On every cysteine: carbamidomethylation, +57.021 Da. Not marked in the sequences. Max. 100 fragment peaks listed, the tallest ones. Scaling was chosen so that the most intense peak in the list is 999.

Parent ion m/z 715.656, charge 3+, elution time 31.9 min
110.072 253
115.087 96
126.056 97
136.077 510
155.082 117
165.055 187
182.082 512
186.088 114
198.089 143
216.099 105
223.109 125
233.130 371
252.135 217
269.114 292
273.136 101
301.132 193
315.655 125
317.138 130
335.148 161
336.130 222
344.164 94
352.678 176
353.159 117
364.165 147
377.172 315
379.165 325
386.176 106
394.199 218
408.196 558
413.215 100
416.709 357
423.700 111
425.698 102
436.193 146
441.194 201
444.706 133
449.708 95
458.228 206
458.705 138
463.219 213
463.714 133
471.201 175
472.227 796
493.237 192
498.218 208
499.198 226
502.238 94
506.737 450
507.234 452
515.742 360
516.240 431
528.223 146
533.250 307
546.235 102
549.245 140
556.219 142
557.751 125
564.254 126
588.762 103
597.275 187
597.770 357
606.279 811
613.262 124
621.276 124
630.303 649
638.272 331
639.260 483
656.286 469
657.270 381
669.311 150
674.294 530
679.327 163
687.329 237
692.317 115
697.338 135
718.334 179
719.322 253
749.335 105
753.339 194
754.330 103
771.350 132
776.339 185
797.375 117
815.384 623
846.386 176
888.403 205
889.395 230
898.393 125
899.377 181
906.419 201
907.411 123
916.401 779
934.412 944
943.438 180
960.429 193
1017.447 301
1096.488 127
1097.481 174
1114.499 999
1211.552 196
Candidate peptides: {"QSHYGTPYPPGPSGHGQQSY": "near certain"}
Modified residues: none
Chemical formula: C95H129N27O31
Share of listed intensity explained: 58%
From protein: CREB-regulated transcription coactivator 2 (CRTC2, Q53ET0)
Location: 528-547
Organism: Homo sapiens
Stretches of unproven order: Q1-S2, G5-T6, P12-S13, H15-Q18
Peak identities: 1114.499 = y11; 934.412 = b8; 606.279 = y12++; 916.401 = b8-H2O; 815.384 = y16++; 674.294 = b6; 182.082 = y1; 136.077 = immonium Y; 656.286 = b6-H2O; 507.234 = b9-H2O++; 516.240 = b9++; 657.270 = b6-NH3; 597.770 = y12-NH3++; 379.165 = y3-H2O; 377.172 = b7-H2O++; 533.250 = PGPSGH internal; 1017.447 = y10; 269.114 = y2; 719.322 = y6; 110.072 = immonium H; 499.198 = b4-NH3; 336.130 = b3-NH3; 252.135 = PPG internal; 498.218 = b4-H2O; 888.403 = y17-NH3++; 906.419 = a8; 1211.552 = y12; 753.339 = b7-H2O; 960.429 = y9; 301.132 = HY internal; 597.275 = y12-H2O++; 776.339 = y7; 1097.481 = y11-NH3; 335.148 = b3-H2O; 198.089 = b2-H2O; 556.219 = b5-NH3; 549.245 = y11-NH3++; 458.705 = b8-H2O++; 771.350 = b7; 1096.488 = y11-H2O; 564.254 = PSGHGQ internal; 557.751 = y11++; 353.159 = b3; 155.082 = PG internal; 186.088 = GQ internal; 386.176 = b7++; 216.099 = b2; 754.330 = b7-NH3; 273.136 = HY-CO internal

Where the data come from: In terms of species, the sample is from Homo sapiens. Fragmentation | HCD.